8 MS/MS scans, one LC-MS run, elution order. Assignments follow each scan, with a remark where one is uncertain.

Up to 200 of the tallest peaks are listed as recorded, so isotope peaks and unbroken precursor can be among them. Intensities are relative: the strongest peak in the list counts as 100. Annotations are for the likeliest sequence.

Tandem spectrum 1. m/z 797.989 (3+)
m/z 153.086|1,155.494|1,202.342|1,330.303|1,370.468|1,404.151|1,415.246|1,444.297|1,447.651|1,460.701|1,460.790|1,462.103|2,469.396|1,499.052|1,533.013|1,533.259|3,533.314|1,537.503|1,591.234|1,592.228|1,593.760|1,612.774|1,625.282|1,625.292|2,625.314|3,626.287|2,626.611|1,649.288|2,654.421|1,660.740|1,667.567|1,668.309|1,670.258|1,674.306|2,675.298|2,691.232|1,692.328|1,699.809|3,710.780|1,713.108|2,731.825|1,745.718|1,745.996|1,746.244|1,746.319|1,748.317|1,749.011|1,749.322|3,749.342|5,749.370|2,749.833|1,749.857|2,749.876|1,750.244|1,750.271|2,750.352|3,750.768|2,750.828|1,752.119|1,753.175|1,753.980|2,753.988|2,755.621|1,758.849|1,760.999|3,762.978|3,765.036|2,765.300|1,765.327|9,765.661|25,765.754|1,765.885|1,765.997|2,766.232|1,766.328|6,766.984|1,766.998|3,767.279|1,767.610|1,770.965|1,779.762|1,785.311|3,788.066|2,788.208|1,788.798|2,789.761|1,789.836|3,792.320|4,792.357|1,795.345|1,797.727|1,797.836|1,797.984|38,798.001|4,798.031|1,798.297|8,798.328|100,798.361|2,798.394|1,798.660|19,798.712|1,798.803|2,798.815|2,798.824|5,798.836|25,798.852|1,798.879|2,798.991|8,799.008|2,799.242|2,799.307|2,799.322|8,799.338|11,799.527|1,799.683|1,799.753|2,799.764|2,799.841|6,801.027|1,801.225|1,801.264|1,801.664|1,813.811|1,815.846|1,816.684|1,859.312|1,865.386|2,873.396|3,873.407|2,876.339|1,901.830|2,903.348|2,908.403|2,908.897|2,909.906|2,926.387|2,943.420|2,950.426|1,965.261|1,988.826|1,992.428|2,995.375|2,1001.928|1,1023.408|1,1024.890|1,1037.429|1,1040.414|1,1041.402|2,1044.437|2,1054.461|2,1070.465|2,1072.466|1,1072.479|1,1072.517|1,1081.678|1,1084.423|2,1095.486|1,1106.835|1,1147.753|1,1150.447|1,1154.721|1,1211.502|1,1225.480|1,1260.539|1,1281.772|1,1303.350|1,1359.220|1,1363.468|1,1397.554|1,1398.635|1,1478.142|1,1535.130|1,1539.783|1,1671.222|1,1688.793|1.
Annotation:
533.259,y5
943.420,y9
1072.466,y10 +E
1260.539,y12 +ST
674.306,y13++ +S
1044.437,y21++
660.740,b13++
901.830,b17++
926.387,y9-NH3
1054.461,y10-H2O
992.428,y20-NH3++
746.244,b7-H2O
765.327,precursor-H3PO4+++
792.320,precursor-NH3+++
797.984,precursor+++
Top candidate: S(ph)HSDASVGSHSSTESEHGSSSPR (likely); or SHS(ph)DASVGSHSSTESEHGSSSPR (unlikely)
The site of the modification is ambiguous.
Precursor neutral mass: 2390.945 Da

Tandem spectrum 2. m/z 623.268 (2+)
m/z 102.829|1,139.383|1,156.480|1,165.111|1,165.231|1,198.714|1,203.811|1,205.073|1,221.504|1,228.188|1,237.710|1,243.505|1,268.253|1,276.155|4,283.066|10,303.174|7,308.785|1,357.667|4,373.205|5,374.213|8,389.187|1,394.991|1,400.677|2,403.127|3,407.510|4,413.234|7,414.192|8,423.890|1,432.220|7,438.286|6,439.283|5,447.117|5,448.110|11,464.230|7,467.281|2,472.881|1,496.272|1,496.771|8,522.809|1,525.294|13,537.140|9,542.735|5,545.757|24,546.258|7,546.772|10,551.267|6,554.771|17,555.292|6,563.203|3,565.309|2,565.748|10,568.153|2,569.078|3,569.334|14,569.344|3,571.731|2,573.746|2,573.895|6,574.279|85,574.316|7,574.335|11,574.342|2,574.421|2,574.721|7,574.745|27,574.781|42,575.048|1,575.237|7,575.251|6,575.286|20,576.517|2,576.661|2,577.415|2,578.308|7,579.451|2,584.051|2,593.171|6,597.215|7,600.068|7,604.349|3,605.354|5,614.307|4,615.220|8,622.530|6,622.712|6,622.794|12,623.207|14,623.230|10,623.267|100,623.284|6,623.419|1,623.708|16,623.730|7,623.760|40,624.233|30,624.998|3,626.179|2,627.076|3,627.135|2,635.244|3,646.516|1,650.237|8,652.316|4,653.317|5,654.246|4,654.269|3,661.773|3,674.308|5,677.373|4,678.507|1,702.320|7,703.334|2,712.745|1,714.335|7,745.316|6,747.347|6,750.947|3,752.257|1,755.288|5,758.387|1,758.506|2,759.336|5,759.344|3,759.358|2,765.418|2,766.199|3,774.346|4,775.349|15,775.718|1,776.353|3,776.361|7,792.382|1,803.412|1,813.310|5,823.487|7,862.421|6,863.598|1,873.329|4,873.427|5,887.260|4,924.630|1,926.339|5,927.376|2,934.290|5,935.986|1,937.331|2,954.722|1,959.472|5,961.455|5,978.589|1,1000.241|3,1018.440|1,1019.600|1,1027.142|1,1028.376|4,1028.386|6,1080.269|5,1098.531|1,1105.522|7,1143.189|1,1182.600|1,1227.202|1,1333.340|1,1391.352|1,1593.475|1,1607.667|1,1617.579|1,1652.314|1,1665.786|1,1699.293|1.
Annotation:
276.155,y2 +EK
373.205,y3 +P
569.334,y5 +PV
873.329,b7
961.455,y8-H2O
775.349,b7-H3PO4
574.279,precursor-H3PO4++
623.267,precursor++
776.353,b7-H3PO4 isotope
Top candidate: S(ph)VSRS(ph)PVPEK (possible); or SVS(ph)RS(ph)PVPEK (unlikely); or S(ph)VS(ph)RSPVPEK (unlikely)
The site of the modification is ambiguous.
From protein: Serine/arginine-rich splicing factor 5 (SRSF5, Q13243) | Precursor neutral mass: 1244.521 Da

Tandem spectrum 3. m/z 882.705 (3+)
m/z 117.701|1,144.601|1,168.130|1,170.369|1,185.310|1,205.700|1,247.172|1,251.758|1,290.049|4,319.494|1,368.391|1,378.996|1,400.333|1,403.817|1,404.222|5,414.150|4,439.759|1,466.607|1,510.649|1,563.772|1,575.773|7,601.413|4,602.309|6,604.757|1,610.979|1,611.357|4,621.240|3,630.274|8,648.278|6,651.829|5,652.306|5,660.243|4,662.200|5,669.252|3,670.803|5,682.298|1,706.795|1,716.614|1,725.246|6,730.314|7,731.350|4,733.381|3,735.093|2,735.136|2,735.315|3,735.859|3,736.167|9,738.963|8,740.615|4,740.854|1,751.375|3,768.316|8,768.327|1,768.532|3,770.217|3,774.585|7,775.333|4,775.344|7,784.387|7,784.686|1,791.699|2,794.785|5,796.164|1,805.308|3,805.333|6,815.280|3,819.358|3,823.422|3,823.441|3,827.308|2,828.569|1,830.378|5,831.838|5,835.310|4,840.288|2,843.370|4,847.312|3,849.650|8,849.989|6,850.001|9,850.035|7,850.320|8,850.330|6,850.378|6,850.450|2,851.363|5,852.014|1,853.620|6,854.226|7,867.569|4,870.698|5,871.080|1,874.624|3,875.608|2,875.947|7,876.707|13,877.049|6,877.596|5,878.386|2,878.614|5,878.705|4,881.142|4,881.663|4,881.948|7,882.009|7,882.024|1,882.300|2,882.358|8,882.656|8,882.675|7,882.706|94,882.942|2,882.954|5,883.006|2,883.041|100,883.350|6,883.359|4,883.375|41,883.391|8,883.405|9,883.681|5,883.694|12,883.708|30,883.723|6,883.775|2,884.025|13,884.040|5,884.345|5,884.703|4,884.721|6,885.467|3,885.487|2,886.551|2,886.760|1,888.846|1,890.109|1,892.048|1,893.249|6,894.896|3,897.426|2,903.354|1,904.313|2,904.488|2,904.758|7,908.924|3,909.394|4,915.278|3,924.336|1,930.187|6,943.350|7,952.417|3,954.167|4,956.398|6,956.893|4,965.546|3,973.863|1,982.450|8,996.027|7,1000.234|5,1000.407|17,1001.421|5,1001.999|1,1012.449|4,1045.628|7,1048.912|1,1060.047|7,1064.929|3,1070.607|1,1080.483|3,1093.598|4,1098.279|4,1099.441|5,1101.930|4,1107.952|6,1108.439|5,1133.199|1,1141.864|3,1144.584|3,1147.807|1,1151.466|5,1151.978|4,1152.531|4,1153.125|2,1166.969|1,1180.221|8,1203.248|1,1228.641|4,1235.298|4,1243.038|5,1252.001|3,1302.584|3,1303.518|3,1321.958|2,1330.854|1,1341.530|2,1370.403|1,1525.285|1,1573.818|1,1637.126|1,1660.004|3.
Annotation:
956.398,y18++
648.278,b7
735.315,b8 +S
1107.952,b22++
1151.466,b23++ +S
630.274,b7-H2O
1099.441,b22-NH3++
850.035,precursor-H3PO4+++
876.707,precursor-H2O+++
882.706,precursor+++
877.049,precursor-H2O+++ isotope
956.893,y18++ isotope
Top candidate: GSSLSSESSPVSS(ph)PATNHSS(ph)PASTPK (unlikely); or GSSLSSESS(ph)PVSSPATNHSS(ph)PASTPK (unlikely); or GSSLSSESSPVSSPATNHSS(ph)PAST(ph)PK (unlikely); or GSSLSSESSPVS(ph)SPATNHSS(ph)PASTPK (unlikely)
The site of the modification is ambiguous.
Precursor neutral mass: 2645.093 Da

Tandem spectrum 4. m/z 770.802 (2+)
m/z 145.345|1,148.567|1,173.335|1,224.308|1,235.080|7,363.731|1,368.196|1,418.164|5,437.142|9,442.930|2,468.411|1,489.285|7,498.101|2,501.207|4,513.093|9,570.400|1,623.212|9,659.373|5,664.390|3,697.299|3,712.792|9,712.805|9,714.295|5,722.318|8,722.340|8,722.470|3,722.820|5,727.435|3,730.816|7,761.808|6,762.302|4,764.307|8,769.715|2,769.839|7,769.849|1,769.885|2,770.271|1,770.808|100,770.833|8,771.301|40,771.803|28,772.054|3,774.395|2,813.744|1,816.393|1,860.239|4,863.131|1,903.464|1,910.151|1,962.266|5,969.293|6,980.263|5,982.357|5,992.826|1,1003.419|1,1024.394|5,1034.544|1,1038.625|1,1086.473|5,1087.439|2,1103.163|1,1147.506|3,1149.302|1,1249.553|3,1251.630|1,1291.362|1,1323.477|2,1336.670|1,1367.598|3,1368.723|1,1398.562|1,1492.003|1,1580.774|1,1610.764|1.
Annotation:
980.263,b8
1323.477,b11 +MLV
235.080,b2-H2O
437.142,b4-H3PO4
962.266,b8-H2O
761.808,precursor-H2O++
770.808,precursor++
Top candidate: DHS(ph)DSDDQMLVAK (likely); or DHSDS(ph)DDQMLVAK (unlikely)
The site of the modification is ambiguous.
From protein: G patch domain-containing protein 2 (GPATCH2, Q9NW75) | Precursor neutral mass: 1539.589 Da

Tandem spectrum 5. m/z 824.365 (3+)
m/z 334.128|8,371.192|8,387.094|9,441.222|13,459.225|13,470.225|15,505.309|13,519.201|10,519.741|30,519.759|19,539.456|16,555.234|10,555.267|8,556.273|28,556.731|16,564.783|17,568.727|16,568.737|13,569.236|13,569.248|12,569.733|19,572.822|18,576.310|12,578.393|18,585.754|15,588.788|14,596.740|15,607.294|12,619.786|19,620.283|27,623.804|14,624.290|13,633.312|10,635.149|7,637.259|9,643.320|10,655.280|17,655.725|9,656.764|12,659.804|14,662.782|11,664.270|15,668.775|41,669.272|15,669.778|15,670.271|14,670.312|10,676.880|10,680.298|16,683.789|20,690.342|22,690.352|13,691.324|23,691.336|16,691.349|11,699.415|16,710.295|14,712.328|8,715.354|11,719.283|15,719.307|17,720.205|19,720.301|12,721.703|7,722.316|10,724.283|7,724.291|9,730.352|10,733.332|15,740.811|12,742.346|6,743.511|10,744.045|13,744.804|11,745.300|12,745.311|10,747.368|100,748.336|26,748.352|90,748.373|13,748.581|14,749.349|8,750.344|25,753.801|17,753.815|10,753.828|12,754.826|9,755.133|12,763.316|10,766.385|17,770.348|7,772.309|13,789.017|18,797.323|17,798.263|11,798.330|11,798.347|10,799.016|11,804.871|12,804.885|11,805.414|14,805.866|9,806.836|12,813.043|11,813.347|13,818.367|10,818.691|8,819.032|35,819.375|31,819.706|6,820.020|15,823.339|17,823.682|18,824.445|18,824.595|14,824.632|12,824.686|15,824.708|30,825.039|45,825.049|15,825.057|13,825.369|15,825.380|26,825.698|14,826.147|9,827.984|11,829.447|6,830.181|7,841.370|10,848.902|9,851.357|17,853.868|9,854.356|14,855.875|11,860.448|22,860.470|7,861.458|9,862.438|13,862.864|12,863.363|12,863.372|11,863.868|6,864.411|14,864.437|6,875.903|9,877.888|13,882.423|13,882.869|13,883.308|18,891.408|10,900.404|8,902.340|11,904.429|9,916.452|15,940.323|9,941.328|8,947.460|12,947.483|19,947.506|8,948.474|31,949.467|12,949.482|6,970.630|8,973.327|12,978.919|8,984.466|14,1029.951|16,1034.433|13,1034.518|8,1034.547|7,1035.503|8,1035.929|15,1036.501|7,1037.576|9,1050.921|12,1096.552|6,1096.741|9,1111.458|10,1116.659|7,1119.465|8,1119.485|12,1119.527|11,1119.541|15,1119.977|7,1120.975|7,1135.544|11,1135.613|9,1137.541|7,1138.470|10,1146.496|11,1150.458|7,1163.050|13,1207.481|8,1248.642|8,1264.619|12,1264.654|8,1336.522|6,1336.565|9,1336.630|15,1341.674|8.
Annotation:
576.310,y6
690.342,y7 +N
747.368,y8 +G
860.448,y9 +I
947.483,y10 +S
1034.518,y11 +S
1135.544,y12 +T
1264.619,y13 +E
766.385,y16++ +PVA
883.308,b7
940.323,b8 +G
519.201,b9++ +P
568.727,b10++ +V
1207.481,b11 +A
1336.522,b12 +E
668.775,b12++
719.283,b13++ +T
862.864,b16++ +SSI
1034.433,b20++
1119.485,b22++ +GI
730.352,y8-NH3
623.804,y13-H2O++
624.290,y13-NH3++
659.804,y14-NH3++
441.222,b4-H3PO4
519.741,b10-H3PO4++
555.267,b11-H3PO4++
619.786,b12-H3PO4++
670.312,b13-H3PO4++
710.295,b13-H2O++
753.801,b14-H2O++
797.323,b15-H2O++
853.868,b16-H2O++
854.356,b16-NH3++
882.869,b17-NH3++
818.367,precursor-H2O+++
620.283,b12-H3PO4++ isotope
669.272,b12++ isotope
669.778,b12++ 2nd isotope
748.373,y8 isotope
861.458,y9 isotope
863.363,b16++ isotope
863.372,b16++ isotope
863.868,b16++ 2nd isotope
941.328,b8 isotope
1119.977,b22++ isotope
Top candidate: RQSS(ph)PSC(cam)GPVAETSSIGNGDGISK (likely); or RQS(ph)SPSC(cam)GPVAETSSIGNGDGISK (unlikely); or RQSSPS(ph)C(cam)GPVAETSSIGNGDGISK (unlikely)
The site of the modification is ambiguous.
From protein: Mitogen-activated protein kinase kinase kinase kinase 5 (MAP4K5, Q9Y4K4) | Precursor neutral mass: 2470.073 Da

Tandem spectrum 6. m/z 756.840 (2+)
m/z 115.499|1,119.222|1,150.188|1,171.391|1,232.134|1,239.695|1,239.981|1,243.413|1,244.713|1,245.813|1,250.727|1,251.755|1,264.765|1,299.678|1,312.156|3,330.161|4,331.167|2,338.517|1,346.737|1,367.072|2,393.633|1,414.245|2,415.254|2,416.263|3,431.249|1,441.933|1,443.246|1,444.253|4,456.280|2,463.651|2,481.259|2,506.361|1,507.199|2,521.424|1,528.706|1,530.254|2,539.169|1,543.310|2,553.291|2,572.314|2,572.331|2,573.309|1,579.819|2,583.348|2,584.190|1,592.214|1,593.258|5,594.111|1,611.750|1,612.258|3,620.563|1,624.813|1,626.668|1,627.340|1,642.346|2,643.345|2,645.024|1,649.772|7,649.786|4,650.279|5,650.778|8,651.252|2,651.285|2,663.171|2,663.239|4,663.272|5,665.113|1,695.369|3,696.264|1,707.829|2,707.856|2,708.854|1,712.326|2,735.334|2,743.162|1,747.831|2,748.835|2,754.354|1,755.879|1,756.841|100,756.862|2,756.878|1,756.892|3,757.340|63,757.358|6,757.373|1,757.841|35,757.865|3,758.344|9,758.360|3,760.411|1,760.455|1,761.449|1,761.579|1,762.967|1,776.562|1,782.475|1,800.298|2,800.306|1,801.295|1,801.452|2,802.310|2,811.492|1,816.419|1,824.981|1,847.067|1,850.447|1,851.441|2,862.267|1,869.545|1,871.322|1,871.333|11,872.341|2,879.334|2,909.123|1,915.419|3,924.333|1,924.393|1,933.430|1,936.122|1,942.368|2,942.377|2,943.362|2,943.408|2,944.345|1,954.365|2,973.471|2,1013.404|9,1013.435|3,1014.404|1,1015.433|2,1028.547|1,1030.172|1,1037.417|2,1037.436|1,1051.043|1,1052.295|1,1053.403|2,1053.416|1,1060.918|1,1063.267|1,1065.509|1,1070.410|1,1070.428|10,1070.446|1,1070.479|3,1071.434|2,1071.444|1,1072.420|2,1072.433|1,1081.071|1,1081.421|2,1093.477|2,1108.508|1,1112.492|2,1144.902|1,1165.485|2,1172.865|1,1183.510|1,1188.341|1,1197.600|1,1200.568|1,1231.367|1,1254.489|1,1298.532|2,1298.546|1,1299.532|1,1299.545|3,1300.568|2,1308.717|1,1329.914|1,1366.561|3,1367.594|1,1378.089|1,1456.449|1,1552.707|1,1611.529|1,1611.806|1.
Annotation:
663.239,y5
800.298,y6 +H
871.333,y7 +A
942.368,y8 +A
1013.404,y9 +A
507.199,y9++
1070.428,y10 +G
1183.510,y11 +L
1298.546,y12 +D
649.772,y12++
330.161,b3 +TID
443.246,b4 +L
642.346,b7 +GAA
850.447,b9 +AH
1093.477,b10 +Y(ph)
1366.561,b13 +TGD
1053.403,y10-NH3
1165.485,y11-H2O
312.156,b3-H2O
553.291,b6-H2O
695.369,b8-H2O
415.254,a4
707.856,precursor-H3PO4++
747.831,precursor-H2O++
756.841,precursor++
650.279,y12++ isotope
650.778,y12++ 2nd isotope
651.285,y12++ 3rd isotope
801.295,y6 isotope
872.341,y7 isotope
1014.404,y9 isotope
1071.434,y10 isotope
1072.433,y10 2nd isotope
Top candidate: TIDLGAAAHY(ph)TGDK (confident)
Intensity explained: 42% | From protein: Clathrin interactor 1 (CLINT1, Q14677) | Precursor neutral mass: 1511.665 Da

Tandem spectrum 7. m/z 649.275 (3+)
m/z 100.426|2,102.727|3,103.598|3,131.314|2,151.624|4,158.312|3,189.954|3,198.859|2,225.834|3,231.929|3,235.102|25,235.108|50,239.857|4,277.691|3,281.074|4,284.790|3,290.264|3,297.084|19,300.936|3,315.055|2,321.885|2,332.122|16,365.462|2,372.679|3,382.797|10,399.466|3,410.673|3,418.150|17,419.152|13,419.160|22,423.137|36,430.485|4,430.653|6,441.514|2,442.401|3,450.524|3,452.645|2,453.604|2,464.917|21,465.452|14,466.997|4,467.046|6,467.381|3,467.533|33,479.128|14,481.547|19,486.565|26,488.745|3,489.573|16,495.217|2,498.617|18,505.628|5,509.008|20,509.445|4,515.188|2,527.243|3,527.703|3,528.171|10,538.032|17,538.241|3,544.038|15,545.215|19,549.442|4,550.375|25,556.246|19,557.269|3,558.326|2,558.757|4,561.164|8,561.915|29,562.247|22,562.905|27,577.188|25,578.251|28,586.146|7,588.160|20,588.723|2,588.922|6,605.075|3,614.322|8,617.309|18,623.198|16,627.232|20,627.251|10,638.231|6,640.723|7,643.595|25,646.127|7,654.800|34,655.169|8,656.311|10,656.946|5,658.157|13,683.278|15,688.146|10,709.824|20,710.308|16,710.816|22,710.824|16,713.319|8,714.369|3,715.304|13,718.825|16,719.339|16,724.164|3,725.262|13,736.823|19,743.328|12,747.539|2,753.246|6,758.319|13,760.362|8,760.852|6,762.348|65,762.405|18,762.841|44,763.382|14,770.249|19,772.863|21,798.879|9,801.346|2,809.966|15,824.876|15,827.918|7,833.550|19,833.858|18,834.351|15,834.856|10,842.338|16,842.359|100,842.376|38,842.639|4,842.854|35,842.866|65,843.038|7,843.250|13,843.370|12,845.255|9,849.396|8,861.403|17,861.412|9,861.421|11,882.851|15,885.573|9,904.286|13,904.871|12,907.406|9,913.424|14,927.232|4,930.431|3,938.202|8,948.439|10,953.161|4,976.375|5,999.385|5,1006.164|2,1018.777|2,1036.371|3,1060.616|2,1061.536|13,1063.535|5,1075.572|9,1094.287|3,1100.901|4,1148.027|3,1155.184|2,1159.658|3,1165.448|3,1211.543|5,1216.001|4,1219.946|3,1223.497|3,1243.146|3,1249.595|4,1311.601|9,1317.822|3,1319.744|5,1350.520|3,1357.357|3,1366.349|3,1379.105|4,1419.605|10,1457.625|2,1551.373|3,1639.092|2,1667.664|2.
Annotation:
760.362,y5
861.412,y6 +T
948.439,y7 +S
1061.536,y8 +L
654.800,y10++ +SC(cam)
718.825,y11++ +Q
762.348,y12++ +S
842.359,y13++ +C(cam)
423.137,b3 +DFC(cam)
638.231,b5 +SQ
725.262,b6 +S
743.328,y5-NH3
930.431,y7-H2O
1419.605,y11-NH3
709.824,y11-H2O++
710.308,y11-NH3++
833.858,y13-NH3++
235.108,a2
643.595,precursor-NH3+++
561.164,int STY(ph)E
710.816,y11-NH3++ isotope
842.854,y13++ isotope
Top candidate: DFC(cam)SQSC(cam)LSTY(ph)ELKK (confident)
Intensity explained: 25% | From protein: Zinc finger MYM-type protein 4 (ZMYM4, Q5VZL5) | Precursor neutral mass: 1944.803 Da

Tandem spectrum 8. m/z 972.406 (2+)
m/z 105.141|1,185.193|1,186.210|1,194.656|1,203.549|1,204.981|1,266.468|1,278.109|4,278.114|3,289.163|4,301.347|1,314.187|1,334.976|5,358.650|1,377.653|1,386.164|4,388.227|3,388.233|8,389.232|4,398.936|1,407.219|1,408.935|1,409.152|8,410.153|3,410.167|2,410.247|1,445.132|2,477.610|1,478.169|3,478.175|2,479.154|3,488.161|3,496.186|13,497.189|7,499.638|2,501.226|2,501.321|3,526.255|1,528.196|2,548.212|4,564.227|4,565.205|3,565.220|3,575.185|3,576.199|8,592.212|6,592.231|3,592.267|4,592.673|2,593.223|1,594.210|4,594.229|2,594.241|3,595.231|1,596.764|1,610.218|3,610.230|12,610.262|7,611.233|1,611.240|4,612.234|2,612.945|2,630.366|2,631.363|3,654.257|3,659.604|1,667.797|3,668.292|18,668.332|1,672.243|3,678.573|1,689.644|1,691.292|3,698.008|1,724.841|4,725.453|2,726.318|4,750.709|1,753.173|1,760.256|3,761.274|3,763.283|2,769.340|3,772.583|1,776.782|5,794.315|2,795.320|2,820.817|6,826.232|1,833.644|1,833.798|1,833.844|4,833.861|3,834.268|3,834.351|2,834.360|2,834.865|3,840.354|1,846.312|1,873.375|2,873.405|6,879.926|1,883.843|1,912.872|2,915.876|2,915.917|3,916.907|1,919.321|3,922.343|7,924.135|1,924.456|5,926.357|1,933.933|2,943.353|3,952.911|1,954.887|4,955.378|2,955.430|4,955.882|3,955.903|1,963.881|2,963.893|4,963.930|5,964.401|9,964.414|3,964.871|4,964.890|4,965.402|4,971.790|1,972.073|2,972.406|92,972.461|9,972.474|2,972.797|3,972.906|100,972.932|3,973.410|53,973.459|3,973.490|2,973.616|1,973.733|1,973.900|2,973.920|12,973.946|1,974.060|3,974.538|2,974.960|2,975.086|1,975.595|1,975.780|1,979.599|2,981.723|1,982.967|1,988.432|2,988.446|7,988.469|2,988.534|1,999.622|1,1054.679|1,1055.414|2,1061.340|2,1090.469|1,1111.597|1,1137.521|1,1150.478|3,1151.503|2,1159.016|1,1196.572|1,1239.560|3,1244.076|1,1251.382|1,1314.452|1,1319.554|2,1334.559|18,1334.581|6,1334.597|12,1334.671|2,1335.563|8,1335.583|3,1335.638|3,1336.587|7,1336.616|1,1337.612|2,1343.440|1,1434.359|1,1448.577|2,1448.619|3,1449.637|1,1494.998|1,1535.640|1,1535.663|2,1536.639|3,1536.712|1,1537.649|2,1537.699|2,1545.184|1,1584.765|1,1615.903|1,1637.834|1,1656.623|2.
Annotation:
289.163,y2 +NR
388.233,y3 +V
501.321,y4 +I
630.366,y5 +E
1150.478,y8 +Y(ph)NY
1334.581,y10 +PS
667.797,y10++
1448.619,y11 +N
1535.663,y12 +S
833.844,y13++ +M
278.114,b2 +NY
409.152,b3 +M
496.186,b4 +S
610.230,b5 +N
794.315,b7 +PS
1314.452,b10 +Y(ph)NY
610.262,y9-H2O++
478.175,b4-H2O
479.154,b4-NH3
592.212,b5-H2O
963.893,precursor-NH3++
972.406,precursor++
834.268,int PSY(ph)NYE
410.153,b3 isotope
497.189,b4 isotope
611.233,b5 isotope
795.320,b7 isotope
834.351,y13++ isotope
964.401,precursor-NH3++ isotope
Top candidate: NYMSNPSY(ph)NYEIVNR (likely); or NYMSNPSYNY(ph)EIVNR (unlikely)
The site of the modification is ambiguous.
From protein: Cytoplasmic dynein 1 heavy chain 1 (DYNC1H1, Q14204) | Precursor neutral mass: 1942.797 Da

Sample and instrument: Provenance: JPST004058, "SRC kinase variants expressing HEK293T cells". Sample organism: Homo sapiens. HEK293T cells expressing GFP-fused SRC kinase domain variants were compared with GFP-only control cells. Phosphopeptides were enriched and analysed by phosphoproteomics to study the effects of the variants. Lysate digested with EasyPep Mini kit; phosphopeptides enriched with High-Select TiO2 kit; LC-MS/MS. Sample details: strain: HEK293T; material: cell lysate; extract: TiO2 phosphopeptide enrichment. Cleavage enzyme: trypsin.